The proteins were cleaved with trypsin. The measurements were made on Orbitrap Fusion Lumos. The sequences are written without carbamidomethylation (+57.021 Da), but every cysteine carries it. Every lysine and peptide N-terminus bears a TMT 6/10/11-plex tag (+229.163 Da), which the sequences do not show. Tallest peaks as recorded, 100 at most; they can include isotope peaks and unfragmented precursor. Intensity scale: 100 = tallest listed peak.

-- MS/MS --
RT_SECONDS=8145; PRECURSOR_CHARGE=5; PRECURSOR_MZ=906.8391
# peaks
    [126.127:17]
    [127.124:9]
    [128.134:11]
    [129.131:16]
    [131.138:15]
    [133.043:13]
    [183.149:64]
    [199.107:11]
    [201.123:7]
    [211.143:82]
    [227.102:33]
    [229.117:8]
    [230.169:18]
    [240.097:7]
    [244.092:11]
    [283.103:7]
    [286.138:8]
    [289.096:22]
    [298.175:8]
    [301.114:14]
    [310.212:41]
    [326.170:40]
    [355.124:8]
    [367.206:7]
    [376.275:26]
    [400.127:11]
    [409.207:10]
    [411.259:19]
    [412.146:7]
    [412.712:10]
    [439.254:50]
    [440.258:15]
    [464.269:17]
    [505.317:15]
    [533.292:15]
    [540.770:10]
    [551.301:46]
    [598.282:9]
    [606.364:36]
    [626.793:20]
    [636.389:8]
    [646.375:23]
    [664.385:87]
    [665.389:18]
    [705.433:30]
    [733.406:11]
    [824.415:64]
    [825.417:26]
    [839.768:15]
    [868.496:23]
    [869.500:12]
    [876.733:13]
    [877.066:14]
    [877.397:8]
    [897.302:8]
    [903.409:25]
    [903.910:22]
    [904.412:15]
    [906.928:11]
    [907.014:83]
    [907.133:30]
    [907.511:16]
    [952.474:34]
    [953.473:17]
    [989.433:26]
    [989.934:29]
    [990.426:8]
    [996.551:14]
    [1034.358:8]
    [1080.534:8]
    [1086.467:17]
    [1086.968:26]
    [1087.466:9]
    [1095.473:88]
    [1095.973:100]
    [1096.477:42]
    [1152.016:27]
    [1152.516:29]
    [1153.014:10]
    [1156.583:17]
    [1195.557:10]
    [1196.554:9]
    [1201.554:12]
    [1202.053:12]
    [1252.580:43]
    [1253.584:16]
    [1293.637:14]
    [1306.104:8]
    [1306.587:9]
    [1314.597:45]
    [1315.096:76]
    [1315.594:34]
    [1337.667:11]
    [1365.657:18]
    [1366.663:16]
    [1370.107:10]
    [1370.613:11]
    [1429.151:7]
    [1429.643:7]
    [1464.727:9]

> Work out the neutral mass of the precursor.
From (m/z − 1.00728) × 5 we get 4529.159 Da.

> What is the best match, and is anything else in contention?
YASICQQN(+0.98)GLVPIVEPEVLPDGDHDMEHCQYVTEK (confidence 0.99)

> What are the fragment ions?
376.275 y1; 505.317 y2; 606.364 y3; 705.433 y4; 868.496 y5; 996.551 y6; 1156.583 y7; 1293.637 y8; 903.409 y12²⁺; 989.433 y14²⁺; 1095.473 y16²⁺; 1152.016 y17²⁺; 1201.554 y18²⁺; 1314.597 y20²⁺; 876.733 y20³⁺; 464.269 b2; 551.301 b3; 664.385 b4; 824.415 b5; 952.474 b6; 1080.534 b7; 1195.557 b8; 1252.580 b9; 1365.657 b10; 1464.727 b11; 1086.467 y16-H2O²⁺; 1086.968 y16-NH3²⁺; 1370.107 y21-H2O²⁺; 533.292 b3-H2O; 646.375 b4-H2O; 636.389 a4; 1337.667 a10; 183.149 internal-PI-CO; 199.107 internal-EP-CO; 201.123 internal-SI; 211.143 internal-PI; 227.102 internal-EP; 229.117 internal-VE; 244.092 internal-QN(+0.98); 286.138 internal-N(+0.98)GL; 289.096 internal-CQ; 301.114 internal-QN(+0.98)G; 310.212 internal-LVP; 326.170 internal-VEP; 439.254 internal-PIVE; 133.043 C(cam) immonium; 230.169 whole tag; 126.127 reporter; 127.124 reporter; 128.134 reporter; 129.131 reporter; 131.138 reporter; 440.258 internal-PIVE M+1; 665.389 b4 M+1; 825.417 b5 M+1; 869.500 y5 M+1; 877.066 y20³⁺ M+1; 877.397 y20³⁺ M+2; 903.910 y12²⁺ M+1; 904.412 y12²⁺ M+2; 953.473 b6 M+1; 989.934 y14²⁺ M+1; 1087.466 y16-NH3²⁺ M+1; 1095.973 y16²⁺ M+1; 1096.477 y16²⁺ M+2; 1152.516 y17²⁺ M+1; 1153.014 y17²⁺ M+2; 1196.554 b8 M+1; 1202.053 y18²⁺ M+1; 1253.584 b9 M+1; 1315.096 y20²⁺ M+1; 1315.594 y20²⁺ M+2; 1366.663 b10 M+1; 1370.613 y21-H2O²⁺ M+1

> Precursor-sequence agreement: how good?
The calculated m/z comes out at 906.8392, for an error of -0.1 ppm.

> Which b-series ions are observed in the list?
b2, b3, b4, b5, b6, b7, b8, b9, b10 and b11.

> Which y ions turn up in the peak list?
y1, y2, y3, y4, y5, y6, y7, y8, y12, y14, y16, y17, y18 and y20.